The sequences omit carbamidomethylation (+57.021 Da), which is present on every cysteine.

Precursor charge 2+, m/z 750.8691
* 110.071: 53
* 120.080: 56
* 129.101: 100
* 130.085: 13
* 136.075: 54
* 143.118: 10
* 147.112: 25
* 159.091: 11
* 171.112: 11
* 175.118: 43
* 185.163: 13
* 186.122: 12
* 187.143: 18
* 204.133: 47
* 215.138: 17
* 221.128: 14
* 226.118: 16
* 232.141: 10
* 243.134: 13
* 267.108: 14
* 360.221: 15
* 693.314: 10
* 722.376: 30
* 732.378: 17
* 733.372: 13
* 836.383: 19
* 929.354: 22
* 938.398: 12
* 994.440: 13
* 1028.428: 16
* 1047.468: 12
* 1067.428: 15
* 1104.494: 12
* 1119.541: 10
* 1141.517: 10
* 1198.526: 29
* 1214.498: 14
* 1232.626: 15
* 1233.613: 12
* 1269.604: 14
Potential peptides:
#1 SDRDYYEVLGVGK [99%]
Modifications: none
Formula: C66H101N17O23
Calculated monoisotopic mass: 1499.7256 Da
Error: -1.3 ppm
Intensity explained: 40%
Residues whose order the peaks leave open: S1-E7
Ion assignments: 129.10 is y1-H2O, 136.08 is Y immonium, 204.13 is y2, 1198.53 is b10, 147.11 is y1, 929.35 is b7, 1028.43 is b8, 360.22 is y4, 130.09 is y1-NH3, 186.12 is y2-H2O, 1141.52 is b9

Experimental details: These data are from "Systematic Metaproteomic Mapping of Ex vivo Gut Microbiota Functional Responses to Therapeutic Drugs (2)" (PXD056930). Experimental condition: organism: human gut metagenome; material: feces (ex vivo cultured gut microbiota). Protease: trypsin. Which instrument and fragmentation? Orbitrap Exploris 480 and HCD.